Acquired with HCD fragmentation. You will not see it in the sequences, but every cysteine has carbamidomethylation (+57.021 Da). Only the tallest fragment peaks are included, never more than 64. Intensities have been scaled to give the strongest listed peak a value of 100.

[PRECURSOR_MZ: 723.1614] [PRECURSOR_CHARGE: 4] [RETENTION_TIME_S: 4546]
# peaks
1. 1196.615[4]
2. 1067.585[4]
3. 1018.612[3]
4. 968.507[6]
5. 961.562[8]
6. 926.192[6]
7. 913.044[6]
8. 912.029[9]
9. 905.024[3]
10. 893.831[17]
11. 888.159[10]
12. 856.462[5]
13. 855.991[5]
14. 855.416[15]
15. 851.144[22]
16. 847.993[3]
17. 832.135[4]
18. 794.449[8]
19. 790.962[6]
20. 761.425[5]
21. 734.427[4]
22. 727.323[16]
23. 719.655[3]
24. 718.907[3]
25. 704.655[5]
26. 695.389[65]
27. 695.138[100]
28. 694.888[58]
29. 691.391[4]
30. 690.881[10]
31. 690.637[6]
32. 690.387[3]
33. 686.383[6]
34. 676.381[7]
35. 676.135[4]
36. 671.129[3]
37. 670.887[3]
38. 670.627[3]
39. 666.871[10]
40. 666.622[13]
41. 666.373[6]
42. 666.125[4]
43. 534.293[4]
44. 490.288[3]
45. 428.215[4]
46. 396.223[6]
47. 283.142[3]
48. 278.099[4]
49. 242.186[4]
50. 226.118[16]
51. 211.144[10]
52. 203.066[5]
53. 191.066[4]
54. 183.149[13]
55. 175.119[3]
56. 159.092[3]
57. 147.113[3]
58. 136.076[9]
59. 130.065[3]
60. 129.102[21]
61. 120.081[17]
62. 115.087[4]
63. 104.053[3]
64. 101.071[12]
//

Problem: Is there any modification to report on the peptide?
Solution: No.

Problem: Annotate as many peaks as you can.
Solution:
191.07  y2
278.10  y3
727.32  y7
855.42  y8
428.22  y8++
968.51  y9
1067.59  y10
534.29  y10++
1196.62  y11
794.45  y21+++
832.14  y22+++
851.14  y23+++
893.83  y24+++
670.63  y24++++
926.19  y25+++
694.89  y25++++
211.14  b2
396.22  b4
734.43  b13++
790.96  b14++
912.03  b16++
961.56  b17++
183.15  a2
718.91  prec-NH3++++
283.14  int(PQG)
101.07  immonium Q
120.08  immonium F
136.08  immonium Y
695.14  y25++++ M+1
695.39  y25++++ M+2

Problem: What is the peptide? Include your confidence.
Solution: LPQGLSFAKRLQQLIEVLKGKTYSDG
Certainty: near certain